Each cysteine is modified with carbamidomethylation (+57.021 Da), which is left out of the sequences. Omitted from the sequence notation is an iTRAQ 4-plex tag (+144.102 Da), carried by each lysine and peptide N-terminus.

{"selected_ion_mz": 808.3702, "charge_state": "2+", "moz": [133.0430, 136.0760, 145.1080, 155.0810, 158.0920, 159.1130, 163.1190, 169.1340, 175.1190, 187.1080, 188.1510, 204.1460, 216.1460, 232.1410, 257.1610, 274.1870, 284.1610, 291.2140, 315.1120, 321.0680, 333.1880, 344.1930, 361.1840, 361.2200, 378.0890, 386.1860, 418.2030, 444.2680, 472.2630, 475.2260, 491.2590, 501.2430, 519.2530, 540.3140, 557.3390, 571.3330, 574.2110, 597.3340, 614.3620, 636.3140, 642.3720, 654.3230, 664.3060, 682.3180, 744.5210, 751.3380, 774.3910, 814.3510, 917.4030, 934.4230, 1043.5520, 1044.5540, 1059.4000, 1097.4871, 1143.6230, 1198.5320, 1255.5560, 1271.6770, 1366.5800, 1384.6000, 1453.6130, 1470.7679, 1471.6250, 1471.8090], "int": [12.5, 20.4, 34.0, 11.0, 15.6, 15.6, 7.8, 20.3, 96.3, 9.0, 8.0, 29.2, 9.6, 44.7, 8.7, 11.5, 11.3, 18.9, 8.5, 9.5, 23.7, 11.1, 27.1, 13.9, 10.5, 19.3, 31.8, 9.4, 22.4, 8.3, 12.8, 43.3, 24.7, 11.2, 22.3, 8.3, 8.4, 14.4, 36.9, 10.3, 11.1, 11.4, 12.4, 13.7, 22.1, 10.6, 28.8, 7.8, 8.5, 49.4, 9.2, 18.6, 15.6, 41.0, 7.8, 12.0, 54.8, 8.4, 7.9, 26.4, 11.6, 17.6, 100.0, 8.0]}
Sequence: SEGTYCCGPVSVR
Conf.: 99%
Modified residues: only the fixed ones
Chemical formula: C63[13C]3H106N19[15N]O23S2
Calculated monoisotopic mass: 1614.7252 Da
Mass error: +0.4 ppm
Explained intensity: 70%
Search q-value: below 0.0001
Measured neutral mass: 1614.726 Da
Order taken from the database: P9-V10
Assigned peaks: 175.1190 (y1) | 274.1870 (y2) | 361.2200 (y3) | 557.3390 (y5) | 614.3620 (y6) | 774.3910 (y7) | 934.4230 (y8) | 1097.4871 (y9) | 1198.5320 (y10) | 1255.5560 (y11) | 1384.6000 (y12) | 232.1410 (b1) | 361.1840 (b2) | 418.2030 (b3) | 519.2530 (b4) | 682.3180 (b5) | 1059.4000 (b8) | 158.0920 (y1-NH3) | 257.1610 (y2-NH3) | 344.1930 (y3-NH3) | 540.3140 (y5-NH3) | 597.3340 (y6-NH3) | 917.4030 (y8-NH3) | 1366.5800 (y12-H2O) | 501.2430 (b4-H2O) | 664.3060 (b5-H2O) | 204.1460 (a1) | 333.1880 (a2) | 491.2590 (a4) | 654.3230 (a5) | 155.0810 (GP internal) | 159.1130 (VS-CO internal) | 187.1080 (VS internal) | 284.1610 (PVS internal) | 315.1120 (CGP internal) | 321.0680 (CC internal) | 378.0890 (CCG internal) | 133.0430 (imm C(cam)) | 136.0760 (imm Y) | 145.1080 (cleaved tag)

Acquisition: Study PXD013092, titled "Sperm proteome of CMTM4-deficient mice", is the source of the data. The material is from Mus musculus. Sample details: material: sperm; itraq mix: Cmtm4 knockout and wild type. The protein sample was treated with trypsin for digestion. MS used: Q Exactive.